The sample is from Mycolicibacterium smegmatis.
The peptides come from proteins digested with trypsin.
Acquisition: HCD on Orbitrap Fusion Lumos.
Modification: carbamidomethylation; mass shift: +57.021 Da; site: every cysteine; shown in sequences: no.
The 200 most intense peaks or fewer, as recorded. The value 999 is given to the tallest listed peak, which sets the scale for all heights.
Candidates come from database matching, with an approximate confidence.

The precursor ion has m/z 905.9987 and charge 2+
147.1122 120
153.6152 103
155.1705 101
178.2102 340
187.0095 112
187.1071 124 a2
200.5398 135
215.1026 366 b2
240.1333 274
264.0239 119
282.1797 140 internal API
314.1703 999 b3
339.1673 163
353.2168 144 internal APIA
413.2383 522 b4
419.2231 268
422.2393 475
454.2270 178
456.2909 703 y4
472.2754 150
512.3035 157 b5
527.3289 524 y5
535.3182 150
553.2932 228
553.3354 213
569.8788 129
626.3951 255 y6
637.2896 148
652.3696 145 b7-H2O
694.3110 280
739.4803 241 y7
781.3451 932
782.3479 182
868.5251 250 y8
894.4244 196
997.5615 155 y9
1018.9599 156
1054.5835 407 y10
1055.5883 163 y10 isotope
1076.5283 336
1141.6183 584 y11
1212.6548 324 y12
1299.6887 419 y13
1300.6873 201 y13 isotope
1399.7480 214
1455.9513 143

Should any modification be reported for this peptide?
No reportable modification.

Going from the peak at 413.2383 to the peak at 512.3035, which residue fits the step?
gap=99.0652; residue=valine (V); residue mass=99.0684

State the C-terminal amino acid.
It is arginine (R).

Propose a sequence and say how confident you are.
{"DVVVVSASGEEIVAPIAR": "99%"}

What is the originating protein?
Morphological differentiation-associated protein (MSMEG_6173, A0R5F5), residues 140 to 157 (shared; other genes: 1).

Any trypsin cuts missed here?
The peptide contains none.